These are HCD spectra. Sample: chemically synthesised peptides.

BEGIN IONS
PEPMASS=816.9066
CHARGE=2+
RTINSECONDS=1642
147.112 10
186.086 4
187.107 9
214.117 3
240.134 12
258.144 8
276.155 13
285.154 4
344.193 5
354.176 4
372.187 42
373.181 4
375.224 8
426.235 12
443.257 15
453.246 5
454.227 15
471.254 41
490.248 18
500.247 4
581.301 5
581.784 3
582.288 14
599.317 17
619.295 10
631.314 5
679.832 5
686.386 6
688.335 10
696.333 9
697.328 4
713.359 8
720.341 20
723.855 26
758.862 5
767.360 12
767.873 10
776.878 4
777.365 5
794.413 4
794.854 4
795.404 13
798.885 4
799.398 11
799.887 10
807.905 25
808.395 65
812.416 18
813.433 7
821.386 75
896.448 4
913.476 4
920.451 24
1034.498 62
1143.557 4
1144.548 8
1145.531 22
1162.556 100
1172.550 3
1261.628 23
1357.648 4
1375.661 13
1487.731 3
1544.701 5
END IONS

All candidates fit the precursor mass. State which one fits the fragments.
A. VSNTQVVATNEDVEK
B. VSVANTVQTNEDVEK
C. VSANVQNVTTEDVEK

C
Tally of matched b and y ions: 10 for A, 13 for B and 27 for C.

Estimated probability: 99%
Labelled peaks: 147.112 y1; 186.086 int. AN; 187.107 b2; 214.117 int. NV; 240.134 b3-H2O; 258.144 b3; 276.155 y2; 285.154 int. ANV; 344.193 a4; 354.176 b4-H2O; 372.187 b4; 375.224 y3; 443.257 a5; 453.246 b5-H2O; 454.227 b5-NH3; 471.254 b5; 490.248 y4; 581.301 b6-H2O; 581.784 y10^2; 582.288 b6-NH3; 599.317 b6; 619.295 y5; 631.314 y11^2; 679.832 y12-NH3^2; 688.335 y12^2; 696.333 b7-NH3; 713.359 b7; 720.341 y6; 723.855 y13^2; 758.862 y14-NH3^2; 767.360 y14^2; 794.413 b8-H2O; 795.404 b8-NH3; 807.905 p-H2O^2; 808.395 p-NH3^2; 812.416 b8; 821.386 y7; 896.448 b9-NH3; 913.476 b9; 920.451 y8; 1034.498 y9; 1143.557 b11; 1144.548 y10-H2O; 1145.531 y10-NH3; 1162.556 y10; 1261.628 y11; 1357.648 b13; 1375.661 y12